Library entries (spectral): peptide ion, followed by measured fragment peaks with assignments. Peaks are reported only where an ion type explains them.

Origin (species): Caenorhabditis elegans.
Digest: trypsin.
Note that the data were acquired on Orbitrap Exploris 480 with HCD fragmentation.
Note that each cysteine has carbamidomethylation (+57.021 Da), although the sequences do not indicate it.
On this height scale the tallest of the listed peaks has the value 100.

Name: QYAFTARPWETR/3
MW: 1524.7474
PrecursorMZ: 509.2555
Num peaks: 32
120.080 62 imm. F
136.075 26 imm. Y
173.091 9 int TA
175.118 13 y1
191.117 12 int AF-CO
219.112 7 int AF
249.123 3 int FT
264.132 16 a2
274.117 12 b2-H2O
275.102 7 b2-NH3
276.165 45 y2
292.129 5 b2
329.191 3 int TAR
344.672 6 y5^2
345.153 4 b3-H2O
346.139 6 b3-NH3
410.706 4 b7-H2O^2
422.726 3 y6^2
458.241 26 y7^2
499.763 5 y8-H2O^2
503.250 86 prec-H2O^3
573.295 8 y9-H2O^2
582.298 61 y9^2
591.286 4 y4
608.811 3 y10-H2O^2
609.309 5 y10-NH3^2
616.796 10 b10-H2O^2
617.816 100 y10^2
688.341 20 y5
699.348 18 y11^2
827.415 4 y6-NH3
898.453 3 y7-NH3
Estimated probability: 0.99

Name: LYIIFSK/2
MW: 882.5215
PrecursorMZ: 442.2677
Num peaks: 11
120.080 25 imm. F
136.075 100 imm. Y
147.113 21 y1
227.173 22 int II
234.143 38 y2
249.159 92 a2
277.153 59 b2
381.213 44 y3
494.299 52 y4
607.380 70 y5
770.441 38 y6
Estimated probability: 0.99